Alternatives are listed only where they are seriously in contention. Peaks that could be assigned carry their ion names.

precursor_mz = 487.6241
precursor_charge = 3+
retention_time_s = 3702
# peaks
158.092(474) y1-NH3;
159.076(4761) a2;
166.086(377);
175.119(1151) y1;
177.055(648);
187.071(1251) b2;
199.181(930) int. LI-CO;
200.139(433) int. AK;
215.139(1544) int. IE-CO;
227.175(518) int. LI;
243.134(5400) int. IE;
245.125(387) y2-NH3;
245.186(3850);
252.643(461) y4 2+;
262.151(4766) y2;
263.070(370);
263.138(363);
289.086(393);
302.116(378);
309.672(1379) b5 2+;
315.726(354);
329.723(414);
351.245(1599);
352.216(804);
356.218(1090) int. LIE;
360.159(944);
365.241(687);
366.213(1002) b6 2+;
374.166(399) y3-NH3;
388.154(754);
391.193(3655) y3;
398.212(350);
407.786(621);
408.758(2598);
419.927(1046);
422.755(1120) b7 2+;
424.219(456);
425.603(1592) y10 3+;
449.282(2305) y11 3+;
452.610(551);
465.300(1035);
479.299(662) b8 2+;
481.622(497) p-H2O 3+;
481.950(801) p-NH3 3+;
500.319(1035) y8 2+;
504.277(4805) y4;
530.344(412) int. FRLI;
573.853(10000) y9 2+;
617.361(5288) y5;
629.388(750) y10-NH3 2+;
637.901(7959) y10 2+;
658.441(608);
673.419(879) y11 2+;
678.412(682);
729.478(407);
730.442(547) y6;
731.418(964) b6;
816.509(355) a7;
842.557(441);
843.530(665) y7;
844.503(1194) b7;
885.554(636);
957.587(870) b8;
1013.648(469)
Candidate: DAKFRLILIESR, 99%
Modifications: none
Chemical formula: C66H113N19O18
Theoretical neutral mass: 1459.8511 Da
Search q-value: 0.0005
Species: Homo sapiens
Precursor neutral mass: 1459.850 Da

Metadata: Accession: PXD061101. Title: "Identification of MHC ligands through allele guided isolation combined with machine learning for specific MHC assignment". The specimen is from Homo sapiens. Enzyme: none (no digestion step). Instrument = Q Exactive; fragmentation = HCD.